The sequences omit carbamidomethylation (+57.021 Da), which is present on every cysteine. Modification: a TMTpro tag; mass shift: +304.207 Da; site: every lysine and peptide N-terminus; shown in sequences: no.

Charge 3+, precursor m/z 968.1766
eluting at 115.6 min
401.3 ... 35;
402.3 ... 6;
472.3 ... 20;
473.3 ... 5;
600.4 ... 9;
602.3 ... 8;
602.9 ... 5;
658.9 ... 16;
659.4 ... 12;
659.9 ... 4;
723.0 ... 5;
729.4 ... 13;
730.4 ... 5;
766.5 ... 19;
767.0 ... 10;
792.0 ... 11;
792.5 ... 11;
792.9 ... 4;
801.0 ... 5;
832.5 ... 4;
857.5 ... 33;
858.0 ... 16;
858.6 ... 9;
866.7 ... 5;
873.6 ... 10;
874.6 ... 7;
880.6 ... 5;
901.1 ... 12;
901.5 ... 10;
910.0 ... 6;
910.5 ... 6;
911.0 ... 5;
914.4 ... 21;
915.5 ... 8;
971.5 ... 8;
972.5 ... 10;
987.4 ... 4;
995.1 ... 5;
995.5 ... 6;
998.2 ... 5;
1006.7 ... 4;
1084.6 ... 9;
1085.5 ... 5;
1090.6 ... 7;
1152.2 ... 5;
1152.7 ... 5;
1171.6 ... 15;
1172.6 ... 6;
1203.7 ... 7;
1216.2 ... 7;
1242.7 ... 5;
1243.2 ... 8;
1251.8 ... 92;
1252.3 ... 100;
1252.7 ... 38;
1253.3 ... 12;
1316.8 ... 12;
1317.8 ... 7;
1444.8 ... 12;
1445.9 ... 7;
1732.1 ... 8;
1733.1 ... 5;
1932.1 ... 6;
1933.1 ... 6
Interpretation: LSNNVEELLQSSLSLGGQEQAPER [confident, 99%]
Elemental formula: C116[13C]7H205N33[15N]2O45; Monoisotopic mass: 2901.5004 Da; Precursor mass error: +2.6 ppm; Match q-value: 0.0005; Protein: Acrosin-binding protein (EGK_03281, A0A8J8Y1G7); Organism: Macaca mulatta; Precursor neutral mass: 2901.508 Da; Order not shown by the fragments: L1-V5, S12-L13, P22-R24
Ion assignments: 401.3 [y3], 402.3 [y3 isotope], 472.3 [y4], 473.3 [y4 isotope], 600.4 [y5], 658.9 [b9++], 723.0 [b10++], 729.4 [y6], 730.4 [y6 isotope], 766.5 [b11++], 801.0 [b12-H2O++], 832.5 [b5], 857.5 [y7], 866.7 [b13++], 901.1 [b14-H2O++], 910.0 [b14++], 914.4 [y8], 915.5 [y8 isotope], 995.5 [b16++], 1084.6 [y10], 1085.5 [y10 isotope], 1090.6 [b7], 1152.2 [b19++], 1171.6 [y11], 1172.6 [y11 isotope], 1203.7 [b8], 1216.2 [b20++], 1242.7 [b21-H2O++], 1251.8 [b21++], 1316.8 [b9], 1317.8 [b9 isotope], 1444.8 [b10], 1445.9 [b10 isotope], 1732.1 [b13], 1733.1 [b13 isotope], 1932.1 [b15], 1933.1 [b15 isotope]

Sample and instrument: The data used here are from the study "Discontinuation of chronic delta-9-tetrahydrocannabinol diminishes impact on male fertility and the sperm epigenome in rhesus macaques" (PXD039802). This one is from Macaca mulatta. The sample: run type: fraction series; material: seminal fluid; mixed conditions: pre-THC, moderate THC, heavy THC and post-discontinuation samples plus pooled reference. Digestion: trypsin. Spectra from Orbitrap Fusion. Fragment masses are of low resolution, good to about 0.5 m/z.